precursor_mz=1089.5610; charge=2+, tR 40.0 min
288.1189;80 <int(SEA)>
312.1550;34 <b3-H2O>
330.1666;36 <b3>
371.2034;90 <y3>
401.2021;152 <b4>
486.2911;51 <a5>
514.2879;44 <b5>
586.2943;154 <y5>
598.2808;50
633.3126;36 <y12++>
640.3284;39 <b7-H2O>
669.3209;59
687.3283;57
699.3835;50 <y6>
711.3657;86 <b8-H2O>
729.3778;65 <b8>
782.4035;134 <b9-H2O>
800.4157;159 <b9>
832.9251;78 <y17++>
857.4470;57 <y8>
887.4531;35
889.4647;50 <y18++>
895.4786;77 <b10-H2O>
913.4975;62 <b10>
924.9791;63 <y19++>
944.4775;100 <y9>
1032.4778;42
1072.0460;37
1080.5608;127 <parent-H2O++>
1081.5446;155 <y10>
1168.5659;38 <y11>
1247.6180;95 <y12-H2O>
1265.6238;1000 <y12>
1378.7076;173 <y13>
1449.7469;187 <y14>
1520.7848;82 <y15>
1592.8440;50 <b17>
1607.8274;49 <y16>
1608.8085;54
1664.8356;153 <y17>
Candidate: LSEALGSAALPSHSSAISQHSK (confidence 0.99)
PTMs: none | Formula: C92H152N28O33 | Monoisotopic mass: 2177.1077 Da | Intensity explained: 92% | Backbone bonds with an ion: 15 of 21 | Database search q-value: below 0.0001 | Stretches of unproven order: L1-E3, S15-A16, S18-Q19, H20-K22

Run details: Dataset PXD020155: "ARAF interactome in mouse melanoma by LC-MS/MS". The analysed material came from Mus musculus. Recorded for this sample: strain: NRAS-mutated mouse melanoma cells; material: cultured melanoma cells; medium: HAM F-12 with 10% fetal bovine serum; extract: anti-ARAF immunoprecipitation, on-bead tryptic digest. For digestion, trypsin was used. Run on Q Exactive HF-X, fragmented with HCD.